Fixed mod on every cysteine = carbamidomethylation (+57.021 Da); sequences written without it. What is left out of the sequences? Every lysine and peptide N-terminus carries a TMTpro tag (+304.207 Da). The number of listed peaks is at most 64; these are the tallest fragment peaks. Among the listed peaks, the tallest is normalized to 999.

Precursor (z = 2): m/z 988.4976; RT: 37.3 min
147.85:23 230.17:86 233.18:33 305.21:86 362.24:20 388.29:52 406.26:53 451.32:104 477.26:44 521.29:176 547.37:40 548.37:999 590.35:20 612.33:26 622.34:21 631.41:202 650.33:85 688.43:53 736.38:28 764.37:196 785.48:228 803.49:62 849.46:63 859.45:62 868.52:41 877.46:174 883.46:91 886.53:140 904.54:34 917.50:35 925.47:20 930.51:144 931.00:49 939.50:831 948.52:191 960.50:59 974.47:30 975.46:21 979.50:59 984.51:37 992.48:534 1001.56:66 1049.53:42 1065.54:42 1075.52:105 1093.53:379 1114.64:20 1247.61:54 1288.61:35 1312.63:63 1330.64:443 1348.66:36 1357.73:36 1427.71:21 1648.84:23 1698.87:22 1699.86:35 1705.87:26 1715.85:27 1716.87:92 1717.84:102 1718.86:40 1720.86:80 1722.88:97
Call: TDENIDTPGT[Phospho]PK (0.99)
Modified residues: phosphorylation on T10
Molecular formula: C69[13C]14H137N16[15N]4O32P
Calculated mass: 1974.9796 Da
Intensity explained: 76%
Cleavages seen: 10 of 11
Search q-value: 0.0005
Species: Homo sapiens
Precursor neutral mass: 1974.981 Da
Residues the ladder does not order: P8-G9
Peak labels: 451.32 -> y1+ +K; 548.37 -> y2+ +P; 883.46 -> y5+ +PGT[Phospho]; 984.51 -> y6+ +T; 406.26 -> b1+ +T; 521.29 -> b2+ +D; 650.33 -> b3+ +E; 764.37 -> b4+ +N; 877.46 -> b5+ +I; 992.48 -> b6+ +D; 1093.53 -> b7+ +T; 1247.61 -> b9+ +PG; 631.41 -> y3-H3PO4+; 688.43 -> y4-H3PO4+; 785.48 -> y5-H3PO4+; 886.53 -> y6-H3PO4+; 1001.56 -> y7-H3PO4+; 1114.64 -> y8-H3PO4+; 1357.73 -> y10-H3PO4+; 859.45 -> b5-H2O+; 974.47 -> b6-H2O+; 975.46 -> b6-NH3+; 1075.52 -> b7-H2O+; 1330.64 -> b10-H3PO4+; 622.34 -> a3+; 736.38 -> a4+; 849.46 -> a5+; 1065.54 -> a7+; 939.50 -> precursor-H3PO4++; 979.50 -> precursor-H2O++; 305.21 -> whole tag

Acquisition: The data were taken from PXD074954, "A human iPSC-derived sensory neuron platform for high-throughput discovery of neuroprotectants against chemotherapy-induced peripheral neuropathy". Organism(s): Homo sapiens. Sample details: run type: fraction series; extract: Fe-NTA phosphopeptide enrichment; fraction: 19. Enzymatic digestion was performed using trypsin. Data were collected with HCD fragmentation on Orbitrap Ascend.